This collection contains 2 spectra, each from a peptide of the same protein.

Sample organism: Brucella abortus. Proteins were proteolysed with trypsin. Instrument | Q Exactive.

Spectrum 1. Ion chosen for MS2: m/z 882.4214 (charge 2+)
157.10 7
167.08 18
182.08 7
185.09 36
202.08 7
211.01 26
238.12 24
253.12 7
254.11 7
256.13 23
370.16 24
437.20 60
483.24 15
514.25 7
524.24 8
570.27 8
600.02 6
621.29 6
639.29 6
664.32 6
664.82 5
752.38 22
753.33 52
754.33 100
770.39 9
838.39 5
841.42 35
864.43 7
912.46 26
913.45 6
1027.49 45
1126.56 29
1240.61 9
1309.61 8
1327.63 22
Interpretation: MTHLSSLAADVNSPSAY (firm, 99%)
Interpreted peaks: 182.08 is y1, 253.12 is y2, 437.20 is y4, 524.24 is y5, 370.16 is b3, 483.24 is b4, 570.27 is b5, 770.39 is b7, 841.42 is b8, 912.46 is b9, 1027.49 is b10, 514.25 is b10^2+, 1126.56 is b11, 1240.61 is b12, 1327.63 is b13, 664.32 is b13^2+, 639.29 is b6-H2O, 752.38 is b7-H2O, 1309.61 is b13-H2O, 157.10 is internal SP-CO, 167.08 is internal SP-H2O, 185.09 is internal SP, 202.08 is internal NS, 238.12 is internal PSA-H2O, 256.13 is internal PSA

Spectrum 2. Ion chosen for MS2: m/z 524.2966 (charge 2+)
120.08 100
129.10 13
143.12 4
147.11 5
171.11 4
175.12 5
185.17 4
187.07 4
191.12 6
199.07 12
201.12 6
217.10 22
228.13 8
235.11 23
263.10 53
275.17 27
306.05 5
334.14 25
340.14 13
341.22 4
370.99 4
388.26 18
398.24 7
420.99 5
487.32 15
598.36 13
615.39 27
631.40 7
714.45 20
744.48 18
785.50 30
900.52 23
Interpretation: FN(+0.98)AVQVLGAK (firm, 99%)
Interpreted peaks: 147.11 is y1, 275.17 is y3, 388.26 is y4, 487.32 is y5, 615.39 is y6, 714.45 is y7, 785.50 is y8, 900.52 is y9, 263.10 is b2, 334.14 is b3, 129.10 is y1-H2O, 201.12 is y2-NH3, 598.36 is y6-NH3, 235.11 is a2, 143.12 is internal AV-CO, 171.11 is internal AV, 187.07 is internal N(+0.98)A, 228.13 is internal VQ, 341.22 is internal QVL, 398.24 is internal AVQV, 120.08 is F immonium

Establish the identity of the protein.
NADH-ubiquinone oxidoreductase 39 kd subunit (BAB2_1002, Q2YJP7).

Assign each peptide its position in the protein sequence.
FNAVQVLGAK (99-108), MTHLSSLAADVNSPSAY (121-137).

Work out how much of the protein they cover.
Sequence coverage is 8% (27 of 328 residues).